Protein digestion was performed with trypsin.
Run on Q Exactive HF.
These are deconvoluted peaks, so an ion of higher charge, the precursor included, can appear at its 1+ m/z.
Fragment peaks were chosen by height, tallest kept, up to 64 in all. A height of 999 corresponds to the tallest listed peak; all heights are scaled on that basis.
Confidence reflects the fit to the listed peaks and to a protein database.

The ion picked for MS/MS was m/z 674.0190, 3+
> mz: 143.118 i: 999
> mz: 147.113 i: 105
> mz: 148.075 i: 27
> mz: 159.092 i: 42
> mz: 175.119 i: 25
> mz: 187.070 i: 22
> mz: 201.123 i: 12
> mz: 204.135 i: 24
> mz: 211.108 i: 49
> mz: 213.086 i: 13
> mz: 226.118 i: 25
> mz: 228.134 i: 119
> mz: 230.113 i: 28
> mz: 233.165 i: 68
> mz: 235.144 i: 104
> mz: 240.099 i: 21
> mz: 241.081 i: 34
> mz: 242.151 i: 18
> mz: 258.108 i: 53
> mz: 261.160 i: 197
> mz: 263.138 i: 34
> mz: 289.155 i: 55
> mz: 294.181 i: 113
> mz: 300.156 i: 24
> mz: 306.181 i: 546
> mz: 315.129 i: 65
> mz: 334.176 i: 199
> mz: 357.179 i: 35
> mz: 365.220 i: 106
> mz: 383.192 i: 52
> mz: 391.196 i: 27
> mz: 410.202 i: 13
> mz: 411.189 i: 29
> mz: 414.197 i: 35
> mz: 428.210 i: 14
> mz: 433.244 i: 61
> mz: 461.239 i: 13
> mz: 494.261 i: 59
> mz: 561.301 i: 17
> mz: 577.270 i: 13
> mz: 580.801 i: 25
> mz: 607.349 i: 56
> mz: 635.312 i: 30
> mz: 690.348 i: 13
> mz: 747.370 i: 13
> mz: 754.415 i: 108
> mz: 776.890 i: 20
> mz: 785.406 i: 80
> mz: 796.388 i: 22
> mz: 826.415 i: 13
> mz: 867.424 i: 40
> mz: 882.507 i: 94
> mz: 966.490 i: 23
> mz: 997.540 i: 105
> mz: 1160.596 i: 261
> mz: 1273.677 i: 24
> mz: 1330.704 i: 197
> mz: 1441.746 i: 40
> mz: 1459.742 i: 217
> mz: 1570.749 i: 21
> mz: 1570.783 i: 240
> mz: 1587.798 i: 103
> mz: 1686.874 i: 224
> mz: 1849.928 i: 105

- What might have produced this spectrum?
  #1 (+57.02)-IYVQEGIYDKFLEAFK [highly likely, 85%]

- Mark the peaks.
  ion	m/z
a1	143.12
y1	147.11
int. EG	187.07
int. VQ	228.13
int. QE-CO	230.11
int. FL-CO	233.17
int. YV-CO	235.14
int. QE-H2O	240.10
int. QE	258.11
int. FL	261.16
int. YV	263.14
y2	294.18
int. EGI	300.16
a2	306.18
int. QEG	315.13
b2	334.18
int. VQE	357.18
y3	365.22
int. YVQ	391.20
int. VQEG	414.20
b3	433.24
int. FLEA	461.24
y4	494.26
b4	561.30
y9^2	580.80
y5	607.35
b5	690.35
b6	747.37
y6	754.42
y13-H2O^2	785.41
y7	882.51
y8	997.54
y9	1160.60
y10	1273.68
y11	1330.70
y12-H2O	1441.75
y12	1459.74
y13-NH3	1570.78
y13	1587.80
y14	1686.87
y15	1849.93